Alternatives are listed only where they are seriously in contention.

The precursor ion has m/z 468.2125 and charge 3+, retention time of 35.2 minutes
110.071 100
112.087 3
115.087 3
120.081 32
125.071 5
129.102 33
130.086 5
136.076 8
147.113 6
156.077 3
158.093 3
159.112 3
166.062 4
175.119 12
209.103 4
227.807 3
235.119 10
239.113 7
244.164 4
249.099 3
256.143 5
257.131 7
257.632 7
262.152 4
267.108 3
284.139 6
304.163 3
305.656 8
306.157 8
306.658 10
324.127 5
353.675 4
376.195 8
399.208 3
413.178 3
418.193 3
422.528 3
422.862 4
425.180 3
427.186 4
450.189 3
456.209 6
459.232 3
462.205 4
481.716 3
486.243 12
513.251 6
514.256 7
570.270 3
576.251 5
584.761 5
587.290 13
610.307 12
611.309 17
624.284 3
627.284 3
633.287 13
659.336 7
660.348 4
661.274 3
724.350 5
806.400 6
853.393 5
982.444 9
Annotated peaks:
m/z 175.119: y1
m/z 262.152: y2
m/z 399.208: y3
m/z 486.243: y4
m/z 587.290: y5
m/z 724.350: y6
m/z 853.393: y7
m/z 982.444: y8
m/z 584.761: y9^2
m/z 633.287: y10^2
m/z 422.528: y10^3
m/z 235.119: b2
m/z 158.093: y1-NH3
m/z 570.270: y5-NH3
m/z 353.675: y6-H2O^2
m/z 418.193: y7-H2O^2
m/z 576.251: y9-NH3^2
m/z 624.284: y10-H2O^2
m/z 661.274: b5-H2O
m/z 450.189: b7-H2O^2
m/z 462.205: parent-H2O^3
m/z 239.113: HT internal
m/z 249.099: EH-H2O internal
m/z 256.143: PW-CO internal
m/z 267.108: EH internal
m/z 284.139: PW internal
m/z 413.178: TSHS internal
m/z 110.071: Imm-H
m/z 112.087: Imm-R-NH3
Call: HPWEEHTSHSR
Reliability: high, 99%
Mods: none
Calculated mass: 1401.6174 Da
Intensity explained: 50%
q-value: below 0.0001

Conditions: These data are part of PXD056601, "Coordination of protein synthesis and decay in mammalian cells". Material from Mus musculus was analysed. The sample was digested using trypsin. Peptides were fragmented with HCD and the spectra were recorded on Orbitrap Exploris 480.